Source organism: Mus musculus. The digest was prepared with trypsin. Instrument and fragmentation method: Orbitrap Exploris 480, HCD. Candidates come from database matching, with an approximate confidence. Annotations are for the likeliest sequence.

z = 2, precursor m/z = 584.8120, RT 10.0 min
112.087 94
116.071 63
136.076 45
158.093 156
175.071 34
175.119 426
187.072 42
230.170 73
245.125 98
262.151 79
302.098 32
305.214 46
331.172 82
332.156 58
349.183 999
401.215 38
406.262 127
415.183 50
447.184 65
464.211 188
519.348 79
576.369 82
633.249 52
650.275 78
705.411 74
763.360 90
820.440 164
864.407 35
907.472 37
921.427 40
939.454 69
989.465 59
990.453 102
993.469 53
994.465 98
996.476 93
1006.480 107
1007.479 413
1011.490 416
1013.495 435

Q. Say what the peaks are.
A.
175.12,y1 +R
262.15,y2 +S
349.18,y3 +S
464.21,y4 +D
650.28,y6 +GE
763.36,y7 +L
406.26,b1 +[+304.2071]-T
519.35,b2 +L
576.37,b3 +G
705.41,b4 +E
820.44,b5 +D
907.47,b6 +S
158.09,y1-NH3
245.13,y2-NH3
331.17,y3-H2O
332.16,y3-NH3
447.18,y4-NH3
633.25,y6-NH3
175.07,int. SS
187.07,int. GE
302.10,int. GED
415.18,int. LGED
112.09,immonium R-NH3
305.21,tag ion

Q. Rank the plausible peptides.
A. [+304.2071]-TLGEDSSR
Conf.: 0.99

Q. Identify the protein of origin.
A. NK13 (Serpinb6b, O08804), residues 18 to 25.